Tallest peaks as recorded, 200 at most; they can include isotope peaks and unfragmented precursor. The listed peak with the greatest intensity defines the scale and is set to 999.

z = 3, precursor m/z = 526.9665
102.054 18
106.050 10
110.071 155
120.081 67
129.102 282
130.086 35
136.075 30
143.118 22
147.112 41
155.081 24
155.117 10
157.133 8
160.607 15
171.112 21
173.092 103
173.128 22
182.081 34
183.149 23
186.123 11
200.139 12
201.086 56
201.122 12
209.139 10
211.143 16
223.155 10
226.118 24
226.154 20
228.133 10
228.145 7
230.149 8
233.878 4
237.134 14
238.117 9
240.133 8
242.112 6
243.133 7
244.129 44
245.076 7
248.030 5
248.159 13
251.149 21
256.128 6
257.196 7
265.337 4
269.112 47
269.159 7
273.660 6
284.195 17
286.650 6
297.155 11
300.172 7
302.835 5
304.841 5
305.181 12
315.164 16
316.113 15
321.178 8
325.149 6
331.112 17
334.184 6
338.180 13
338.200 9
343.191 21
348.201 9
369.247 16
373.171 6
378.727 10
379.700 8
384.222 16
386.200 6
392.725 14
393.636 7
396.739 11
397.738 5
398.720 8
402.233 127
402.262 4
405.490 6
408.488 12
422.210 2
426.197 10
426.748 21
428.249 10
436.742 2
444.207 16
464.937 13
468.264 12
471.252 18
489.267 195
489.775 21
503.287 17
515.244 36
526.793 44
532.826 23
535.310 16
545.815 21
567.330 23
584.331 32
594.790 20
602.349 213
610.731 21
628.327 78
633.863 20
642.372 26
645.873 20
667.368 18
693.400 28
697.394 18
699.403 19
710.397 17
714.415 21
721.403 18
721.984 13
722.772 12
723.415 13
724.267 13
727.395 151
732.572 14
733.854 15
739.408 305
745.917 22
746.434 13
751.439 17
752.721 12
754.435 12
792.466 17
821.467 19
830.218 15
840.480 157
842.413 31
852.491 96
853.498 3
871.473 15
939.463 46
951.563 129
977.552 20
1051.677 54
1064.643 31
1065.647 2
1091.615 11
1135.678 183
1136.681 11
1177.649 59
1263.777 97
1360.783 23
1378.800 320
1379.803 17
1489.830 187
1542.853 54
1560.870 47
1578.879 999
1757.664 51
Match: AEDKAIVIHISPGTK (near certain, 99%)
PTMs: none | Chemical formula: C70H119N19O22 | Error: -0.0 ppm | Share of listed intensity explained: 75% | Backbone bonds with an ion: 14 of 14 | Protein: Interferon alpha/beta receptor 1 (IFNAR1, P17181) | Position in protein: 137-151 | Precursor neutral mass: 1577.878 Da | Residues whose order the peaks leave open: none
What each peak is: p 1578.879, y13 1378.800, y7 739.408, y1-H2O 129.102, y6 602.349, y5 489.267, y14-H2O 1489.830, y11 1135.678, b8 840.480, immonium H 110.071, b7 727.395, y9 951.563, y4 402.233, a2 173.092, y12 1263.777, y8 852.491, b6 628.327, b11 1177.649, b2 201.086, int DK 244.129, y1 147.112, b5 515.244, y1-NH3 130.086, y10 1064.643, int PG 155.081, y10²⁺ 532.826, y13-H2O 1360.783, int IS-CO 173.128, y14-NH3²⁺ 745.917, y8²⁺ 426.748, int IH 251.149, b10²⁺ 545.815, a7 699.403, immonium E 102.054, y5-H2O 471.252, y7-H2O 721.403, y14³⁺ 503.287, y13 iso1 1379.803, int AIV 284.195, b4 444.207, y4-H2O 384.222, int DKA 315.164, b3 316.113, y2 248.159, int HIS 338.180, y3 305.181, int KA 200.139, int IS 201.122, y11 iso1 1136.681, b4-H2O 426.197, int DKAI 428.249, int IH-CO 223.155, int PGT-H2O 238.117, y2-H2O 230.149, int ED 245.076, int SPG 242.112, int PGT 256.128, int EDK 373.171, y8 iso1 853.498, y10 iso1 1065.647

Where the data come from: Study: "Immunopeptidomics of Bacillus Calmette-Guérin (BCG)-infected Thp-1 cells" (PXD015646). Sample details: organism: Homo sapiens infected with Mycobacterium bovis BCG; strain: THP-1; material: macrophage-like cells (PMA-differentiated); treatment: infection with BCG-GFP; extract: HLA class I-bound peptides (W6/32 immunoprecipitation); fraction: pooled odd HPLC fractions. Protease digestion: not performed. Data acquired on Orbitrap Fusion Lumos.